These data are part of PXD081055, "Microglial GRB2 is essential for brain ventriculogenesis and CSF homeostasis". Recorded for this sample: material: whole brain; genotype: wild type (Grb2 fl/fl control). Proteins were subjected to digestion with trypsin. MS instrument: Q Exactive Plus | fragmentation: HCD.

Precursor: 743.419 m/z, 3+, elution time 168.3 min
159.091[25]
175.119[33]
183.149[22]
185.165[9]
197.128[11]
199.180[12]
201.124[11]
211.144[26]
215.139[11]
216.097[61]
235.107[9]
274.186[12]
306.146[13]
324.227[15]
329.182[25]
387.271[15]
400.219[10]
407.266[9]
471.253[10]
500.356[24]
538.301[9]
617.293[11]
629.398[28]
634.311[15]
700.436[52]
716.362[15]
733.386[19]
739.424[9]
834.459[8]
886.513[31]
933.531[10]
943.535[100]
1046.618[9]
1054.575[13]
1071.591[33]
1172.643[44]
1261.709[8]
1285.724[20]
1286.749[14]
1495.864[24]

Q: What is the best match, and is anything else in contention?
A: TNLAAYVPLLTQGWAEILVR (0.99)

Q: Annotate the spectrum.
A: [(943.54, "b9"), (216.10, "b2"), (700.44, "y6"), (1172.64, "y10"), (175.12, "y1"), (1071.59, "y9"), (886.51, "y7"), (629.40, "y5"), (211.14, "internal PL"), (159.09, "immonium W"), (329.18, "b3"), (1495.86, "y13"), (500.36, "y4"), (183.15, "internal PL-CO"), (1285.72, "b12"), (733.39, "b7"), (324.23, "internal PLL"), (716.36, "b7-NH3"), (387.27, "y3"), (634.31, "b6"), (306.15, "internal AAY"), (1054.58, "y9-NH3"), (274.19, "y2"), (215.14, "internal LT"), (617.29, "b6-NH3"), (197.13, "internal VP"), (471.25, "b5"), (400.22, "b4"), (739.42, "y13-H2O^2+"), (235.11, "internal AY")]

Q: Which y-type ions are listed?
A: y1, y2, y3, y4, y5, y6, y7, y9, y10 and y13.